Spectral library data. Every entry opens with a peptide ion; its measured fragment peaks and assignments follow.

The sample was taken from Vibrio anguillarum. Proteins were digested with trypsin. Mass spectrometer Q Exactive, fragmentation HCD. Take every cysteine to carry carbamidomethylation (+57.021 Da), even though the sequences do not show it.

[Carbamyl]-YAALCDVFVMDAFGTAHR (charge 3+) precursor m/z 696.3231
> picco 145.5446 int. 26
> picco 147.1125 int. 40
> picco 155.1183 int. 25
> picco 157.1336 int. 151 (AL-CO internal)
> picco 158.0924 int. 29 (y1-NH3)
> picco 159.0761 int. 27 (GT internal)
> picco 171.1132 int. 39
> picco 173.1286 int. 28
> picco 175.1190 int. 289 (y1)
> picco 179.0816 int. 1000 (a1)
> picco 185.0556 int. 40
> picco 185.1286 int. 78 (AL internal)
> picco 193.3964 int. 36
> picco 197.1290 int. 57
> picco 199.1819 int. 32
> picco 201.1230 int. 40
> picco 207.0764 int. 814 (b1)
> picco 207.1129 int. 172
> picco 215.1384 int. 44
> picco 216.2628 int. 31
> picco 219.1497 int. 38 (VF-CO internal)
> picco 227.1747 int. 34
> picco 229.1178 int. 39
> picco 235.1077 int. 200
> picco 241.3696 int. 32
> picco 247.1446 int. 52 (VF internal)
> picco 252.0417 int. 36
> picco 276.0649 int. 287 (CD internal)
> picco 278.1135 int. 635 (b2)
> picco 347.1400 int. 38
> picco 349.1512 int. 157 (b3)
> picco 362.1699 int. 38 (DVF internal)
> picco 375.1333 int. 202 (CDV internal)
> picco 389.1490 int. 52 (LCD internal)
> picco 443.0988 int. 52
> picco 500.8630 int. 41
> picco 501.8503 int. 46
> picco 541.2857 int. 67 (y5)
> picco 688.3496 int. 55 (y6)
> picco 759.3893 int. 55 (y7)
> picco 786.0124 int. 50
> picco 793.3602 int. 44
> picco 816.9199 int. 44
> picco 841.3610 int. 48
> picco 856.7333 int. 44
> picco 874.4146 int. 67 (y8)
> picco 943.9282 int. 44
> picco 948.7410 int. 48
> picco 953.5412 int. 47
> picco 1005.4585 int. 65 (y9)
> picco 1080.1522 int. 50
> picco 1104.5282 int. 67 (y10)
> picco 1183.5287 int. 51
> picco 1274.9620 int. 51
P(correct): 90%